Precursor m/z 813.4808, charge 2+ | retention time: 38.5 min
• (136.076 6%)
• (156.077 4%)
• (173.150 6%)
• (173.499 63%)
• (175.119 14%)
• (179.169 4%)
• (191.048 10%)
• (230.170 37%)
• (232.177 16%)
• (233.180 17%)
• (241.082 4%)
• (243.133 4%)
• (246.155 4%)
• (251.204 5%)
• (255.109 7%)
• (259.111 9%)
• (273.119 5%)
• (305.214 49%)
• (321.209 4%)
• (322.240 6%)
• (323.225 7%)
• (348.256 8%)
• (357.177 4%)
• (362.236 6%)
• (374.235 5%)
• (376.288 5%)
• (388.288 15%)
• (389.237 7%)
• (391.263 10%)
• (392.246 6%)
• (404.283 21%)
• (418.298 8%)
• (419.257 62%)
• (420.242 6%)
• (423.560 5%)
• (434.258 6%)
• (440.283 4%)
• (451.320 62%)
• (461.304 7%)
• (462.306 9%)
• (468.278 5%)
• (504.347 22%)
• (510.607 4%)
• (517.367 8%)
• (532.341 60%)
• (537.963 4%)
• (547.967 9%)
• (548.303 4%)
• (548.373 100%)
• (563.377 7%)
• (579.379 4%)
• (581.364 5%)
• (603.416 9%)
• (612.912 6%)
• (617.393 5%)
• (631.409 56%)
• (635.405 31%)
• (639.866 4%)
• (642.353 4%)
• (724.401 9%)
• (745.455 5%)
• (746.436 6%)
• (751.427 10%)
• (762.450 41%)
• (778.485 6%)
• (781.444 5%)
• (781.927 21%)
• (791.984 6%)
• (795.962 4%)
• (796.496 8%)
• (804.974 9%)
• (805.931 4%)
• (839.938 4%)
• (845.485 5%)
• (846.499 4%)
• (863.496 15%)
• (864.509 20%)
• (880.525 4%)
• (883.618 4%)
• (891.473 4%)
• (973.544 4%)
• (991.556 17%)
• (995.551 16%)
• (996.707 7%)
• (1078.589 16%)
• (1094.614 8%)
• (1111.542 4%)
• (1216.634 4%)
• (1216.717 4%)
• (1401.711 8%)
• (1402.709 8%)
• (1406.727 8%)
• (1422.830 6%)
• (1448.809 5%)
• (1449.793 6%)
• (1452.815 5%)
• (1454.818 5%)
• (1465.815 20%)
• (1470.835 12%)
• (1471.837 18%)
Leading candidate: [+304.2071]-NIVMTQSPK[+304.2071] - almost certain, 99%
Mods: a TMTpro tag on the N-terminus and a TMTpro tag on K9
Elemental formula: C59[13C]14H126N14[15N]4O20S
Theoretical neutral mass: 1624.9468 Da
Mass error: +0.2 ppm
Matched intensity: 50%
Backbone bonds with an ion: 8 of 8
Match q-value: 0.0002
Source protein: Ig-like domain-containing protein (AABR07060872.1, F1LTN6)
Position in protein: 1-9
Precursor neutral mass: 1624.947 Da
Residues whose order the peaks leave open: none
Identified fragments:
451.320  y1
548.373  y2
635.405  y3
864.509  y5
995.551  y6
1094.614  y7
419.257  b1
532.341  b2
631.409  b3
762.450  b4
863.496  b5
991.556  b6
1078.589  b7
617.393  y3-H2O
745.455  y4-H2O
746.436  y4-NH3
846.499  y5-H2O
845.485  b5-H2O
973.544  b6-H2O
391.263  a1
504.347  a2
603.416  a3
804.974  precursor-NH3++
305.214  cleaved tag

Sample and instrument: Species: Rattus norvegicus. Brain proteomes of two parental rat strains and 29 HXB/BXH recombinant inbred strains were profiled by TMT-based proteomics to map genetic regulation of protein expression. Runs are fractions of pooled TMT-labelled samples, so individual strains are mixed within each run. The sample: material: whole brain. The protease used was trypsin. The instrument was Orbitrap Fusion, and the fragmentation method was HCD.